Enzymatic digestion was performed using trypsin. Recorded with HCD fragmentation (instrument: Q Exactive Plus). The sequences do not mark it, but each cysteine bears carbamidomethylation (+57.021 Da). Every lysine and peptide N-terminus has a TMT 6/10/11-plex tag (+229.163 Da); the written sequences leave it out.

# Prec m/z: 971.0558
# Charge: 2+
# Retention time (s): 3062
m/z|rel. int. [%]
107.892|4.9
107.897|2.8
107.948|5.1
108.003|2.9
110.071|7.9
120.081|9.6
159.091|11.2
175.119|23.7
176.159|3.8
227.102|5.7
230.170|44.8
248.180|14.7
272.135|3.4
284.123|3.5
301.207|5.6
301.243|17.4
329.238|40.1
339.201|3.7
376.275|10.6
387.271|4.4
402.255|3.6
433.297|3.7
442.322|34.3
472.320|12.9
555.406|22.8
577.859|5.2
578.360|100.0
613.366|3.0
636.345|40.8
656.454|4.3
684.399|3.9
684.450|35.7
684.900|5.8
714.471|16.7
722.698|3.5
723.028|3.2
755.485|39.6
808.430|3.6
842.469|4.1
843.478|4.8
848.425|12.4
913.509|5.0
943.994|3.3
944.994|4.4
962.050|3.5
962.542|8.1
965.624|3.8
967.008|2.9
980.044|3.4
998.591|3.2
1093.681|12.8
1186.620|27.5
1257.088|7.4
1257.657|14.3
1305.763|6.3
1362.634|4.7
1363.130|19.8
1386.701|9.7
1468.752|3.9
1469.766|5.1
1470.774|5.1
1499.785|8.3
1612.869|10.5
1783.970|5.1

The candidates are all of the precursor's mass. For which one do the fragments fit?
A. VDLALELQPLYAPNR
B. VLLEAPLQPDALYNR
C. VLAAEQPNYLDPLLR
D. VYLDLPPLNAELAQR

VLLEAPLQPDALYNR, listed as B.

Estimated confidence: almost certain
Fragment matches:
175.119: y1+
230.170: intact tag
272.135: y2-NH3+
284.123: internal PDA
301.243: a1+
329.238: b1+
339.201: internal PLQ
442.322: b2+
555.406: b3+
636.345: y5+
656.454: a4+
684.450: b4+
755.485: b5+
848.425: y7+
962.050: precursor-H2O++
962.542: precursor-NH3++
965.624: b7+
1093.681: b8+
1186.620: y10+
1257.657: y11+
1305.763: b10+
1386.701: y12+
1499.785: y13+
1612.869: y14+